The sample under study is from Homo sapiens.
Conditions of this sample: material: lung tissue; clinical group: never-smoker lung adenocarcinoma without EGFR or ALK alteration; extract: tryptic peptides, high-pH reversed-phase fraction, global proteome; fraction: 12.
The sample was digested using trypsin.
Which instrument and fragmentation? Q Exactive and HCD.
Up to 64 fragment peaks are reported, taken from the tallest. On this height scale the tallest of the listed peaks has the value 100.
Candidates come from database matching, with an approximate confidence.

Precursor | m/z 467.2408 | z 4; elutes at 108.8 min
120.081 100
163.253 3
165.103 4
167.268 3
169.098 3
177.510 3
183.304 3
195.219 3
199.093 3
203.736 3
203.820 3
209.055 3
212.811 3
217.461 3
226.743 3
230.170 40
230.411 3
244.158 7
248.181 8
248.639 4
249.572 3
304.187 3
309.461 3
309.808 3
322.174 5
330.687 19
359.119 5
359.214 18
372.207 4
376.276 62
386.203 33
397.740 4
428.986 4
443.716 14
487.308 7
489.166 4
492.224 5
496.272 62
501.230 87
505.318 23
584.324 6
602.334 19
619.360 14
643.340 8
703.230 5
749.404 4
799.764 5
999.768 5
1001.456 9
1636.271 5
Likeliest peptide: (+229.16)-EHFQDDVFNEK(+229.16) (0.99)
PTMs: a TMT 6/10/11-plex tag on the N-terminus and a TMT 6/10/11-plex tag on K11
Chemical formula: C78[13C]8H126N18[15N]2O26
Calculated monoisotopic mass: 1864.9361 Da
Error: -1.1 ppm
Protein: Nicotinamide phosphoribosyltransferase (NAMPT, P43490)
Location: 89-99
Taxon: Homo sapiens
Measured neutral mass: 1864.934 Da
Fragment ions:
  120.081 imm(F)
  230.170 whole tag
  244.158 y2-H2O²⁺
  248.639 b2²⁺
  322.174 b3²⁺
  359.119 internal-QDD
  359.214 b1
  376.276 y1
  386.203 b4²⁺
  443.716 b5²⁺
  487.308 y2-H2O
  492.224 b6-H2O²⁺
  496.272 b2
  501.230 b6²⁺
  505.318 y2
  602.334 y3-NH3
  619.360 y3
  643.340 b3
  749.404 y4-NH3
  1001.456 b6